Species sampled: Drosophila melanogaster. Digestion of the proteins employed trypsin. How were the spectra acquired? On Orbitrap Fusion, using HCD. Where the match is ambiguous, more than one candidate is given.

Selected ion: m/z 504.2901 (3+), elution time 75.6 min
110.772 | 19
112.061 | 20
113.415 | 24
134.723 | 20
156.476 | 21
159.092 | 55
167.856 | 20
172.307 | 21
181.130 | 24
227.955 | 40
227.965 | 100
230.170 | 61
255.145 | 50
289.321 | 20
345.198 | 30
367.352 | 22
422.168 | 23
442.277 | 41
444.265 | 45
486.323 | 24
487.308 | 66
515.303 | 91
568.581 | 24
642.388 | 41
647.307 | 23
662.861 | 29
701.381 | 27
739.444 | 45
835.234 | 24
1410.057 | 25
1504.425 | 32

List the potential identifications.
(tmt)-DVAWAPSIGLPR (prob. 99%)

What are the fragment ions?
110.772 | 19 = none
112.061 | 20 = none
113.415 | 24 = none
134.723 | 20 = none
156.476 | 21 = none
159.092 | 55 = imm. W
167.856 | 20 = none
172.307 | 21 = none
181.130 | 24 = none
227.955 | 40 = none
227.965 | 100 = none
230.170 | 61 = intact tag
255.145 | 50 = y2-NH3
289.321 | 20 = none
345.198 | 30 = b1
367.352 | 22 = none
422.168 | 23 = none
442.277 | 41 = y4
444.265 | 45 = b2
486.323 | 24 = none
487.308 | 66 = a3
515.303 | 91 = b3
568.581 | 24 = none
642.388 | 41 = y6
647.307 | 23 = none
662.861 | 29 = none
701.381 | 27 = b4
739.444 | 45 = y7
835.234 | 24 = none
1410.057 | 25 = none
1504.425 | 32 = none

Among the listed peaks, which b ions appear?
b1, b2, b3 and b4.

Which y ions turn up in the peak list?
y4, y6 and y7.

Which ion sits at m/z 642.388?
The signal at m/z 642.388 is annotated y6: the last 6 residues (SIGLPR), charge 1+.